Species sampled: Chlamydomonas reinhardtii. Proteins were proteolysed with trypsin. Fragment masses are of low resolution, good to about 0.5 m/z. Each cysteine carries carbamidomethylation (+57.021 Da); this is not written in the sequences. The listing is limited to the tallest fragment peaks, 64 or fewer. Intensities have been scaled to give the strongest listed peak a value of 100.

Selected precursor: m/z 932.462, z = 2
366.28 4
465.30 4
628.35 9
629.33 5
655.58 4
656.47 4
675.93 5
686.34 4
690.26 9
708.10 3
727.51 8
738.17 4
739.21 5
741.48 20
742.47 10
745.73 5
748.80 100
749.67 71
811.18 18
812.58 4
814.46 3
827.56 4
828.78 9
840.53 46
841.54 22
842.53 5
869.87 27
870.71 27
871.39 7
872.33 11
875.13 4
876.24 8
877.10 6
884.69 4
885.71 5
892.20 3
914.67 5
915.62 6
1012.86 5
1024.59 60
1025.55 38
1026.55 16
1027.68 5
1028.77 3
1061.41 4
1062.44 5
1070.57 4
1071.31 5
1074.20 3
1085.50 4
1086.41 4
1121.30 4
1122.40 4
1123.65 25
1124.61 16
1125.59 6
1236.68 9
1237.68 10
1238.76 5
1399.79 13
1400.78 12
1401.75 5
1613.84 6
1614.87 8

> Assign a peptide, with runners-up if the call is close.
IHDVYIVPIQGCMYR
Confidence: 0.99

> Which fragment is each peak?
366.28  b3
465.30  b4
628.35  b5
629.33  y4
686.34  y5
741.48  b6
742.47  b6 isotope
812.58  a7
814.46  y6
840.53  b7
841.54  b7 isotope
876.24  y14++
1024.59  y8
1025.55  y8 isotope
1123.65  y9
1124.61  y9 isotope
1236.68  y10
1399.79  y11
1400.78  y11 isotope
1613.84  y13
1614.87  y13 isotope